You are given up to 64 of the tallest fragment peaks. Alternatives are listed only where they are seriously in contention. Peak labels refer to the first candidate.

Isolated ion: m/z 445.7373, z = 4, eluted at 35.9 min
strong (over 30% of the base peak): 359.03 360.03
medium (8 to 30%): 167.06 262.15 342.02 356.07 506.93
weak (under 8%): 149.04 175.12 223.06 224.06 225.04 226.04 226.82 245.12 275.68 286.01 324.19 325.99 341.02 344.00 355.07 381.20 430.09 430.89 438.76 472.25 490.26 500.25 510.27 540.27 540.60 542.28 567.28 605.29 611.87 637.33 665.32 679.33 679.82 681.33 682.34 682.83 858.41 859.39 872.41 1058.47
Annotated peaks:
175.12 → y1
245.12 → y2-NH3
262.15 → y2
324.19 → b3 2+
381.20 → y6 2+
430.89 → b9 3+
472.25 → y4-H2O
490.26 → y4
500.25 → int. LDRD
506.93 → b11 3+
510.27 → b7 2+
567.28 → y10 2+
605.29 → y5
637.33 → b9-NH3 2+
858.41 → y7-H2O
859.39 → y7-NH3
Match: [TMTpro]-RADGSLDRDLDSR - secure, 99%
Modified residues: a TMTpro tag on the N-terminus; Chemical formula: C65[13C]7H123N23[15N]2O27; Matched intensity: 25%; Bonds covered: 6 of 12; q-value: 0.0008; Order taken from the database: R1-D3, G4-D7, L10-D11

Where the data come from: The proteins had been digested by trypsin. Spectra were acquired on Orbitrap Fusion Lumos.